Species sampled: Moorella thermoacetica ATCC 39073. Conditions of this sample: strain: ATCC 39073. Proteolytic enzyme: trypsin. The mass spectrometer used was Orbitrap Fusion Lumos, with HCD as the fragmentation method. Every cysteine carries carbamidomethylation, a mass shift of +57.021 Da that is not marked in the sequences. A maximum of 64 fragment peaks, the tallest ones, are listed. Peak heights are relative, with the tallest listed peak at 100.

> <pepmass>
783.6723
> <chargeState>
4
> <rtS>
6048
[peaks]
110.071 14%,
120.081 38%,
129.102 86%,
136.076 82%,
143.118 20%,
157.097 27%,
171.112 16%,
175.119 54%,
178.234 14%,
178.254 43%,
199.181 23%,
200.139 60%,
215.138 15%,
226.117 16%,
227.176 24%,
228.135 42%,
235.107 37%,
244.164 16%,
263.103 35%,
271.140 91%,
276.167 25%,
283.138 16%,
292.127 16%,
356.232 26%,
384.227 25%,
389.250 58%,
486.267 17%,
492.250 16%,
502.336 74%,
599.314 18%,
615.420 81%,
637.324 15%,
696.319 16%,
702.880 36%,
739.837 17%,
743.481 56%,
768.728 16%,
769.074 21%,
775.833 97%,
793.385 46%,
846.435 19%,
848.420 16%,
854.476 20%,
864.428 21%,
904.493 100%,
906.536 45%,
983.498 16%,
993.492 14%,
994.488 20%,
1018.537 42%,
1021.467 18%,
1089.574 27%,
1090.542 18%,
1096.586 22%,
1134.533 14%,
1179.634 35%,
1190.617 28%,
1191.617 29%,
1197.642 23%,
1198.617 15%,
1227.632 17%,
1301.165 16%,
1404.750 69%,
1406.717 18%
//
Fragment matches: 175.119: y1 +R; 276.167: y2 +T; 389.250: y3 +L; 502.336: y4 +I; 615.420: y5 +L; 743.481: y6 +Q; 906.536: y7 +Y; 1179.634: y10 +GSE; 1404.750: y13 +PGA; 702.880: y13++; 157.097: b2 +GV; 271.140: b3 +N; 384.227: b4 +I; 129.102: a2; 356.232: a4; 199.181: int(LI-CO); 200.139: int(NI-CO); 215.138: int(LT); 226.117: int(PGA); 227.176: int(LI); 228.135: int(NI); 283.138: int(PGQ); 292.127: int(YQ); 110.071: Imm-H; 120.081: Imm-F; 136.076: Imm-Y
Match: GVNIFPGQVDHVLHLTPGAGSEYQLILTR 90%
Precursor error: +1.2 ppm | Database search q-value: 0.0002 | Observed mass: 3130.660 Da | Residues whose order the peaks leave open: G1-V2, F5-T16, P17-A19, G20-E22
Looks chimeric with: DFLTANPGIFSEVR (2+), giving 263.103: b2; 904.493: y8; 1018.537: y9; 1089.574: y10; 1190.617: y11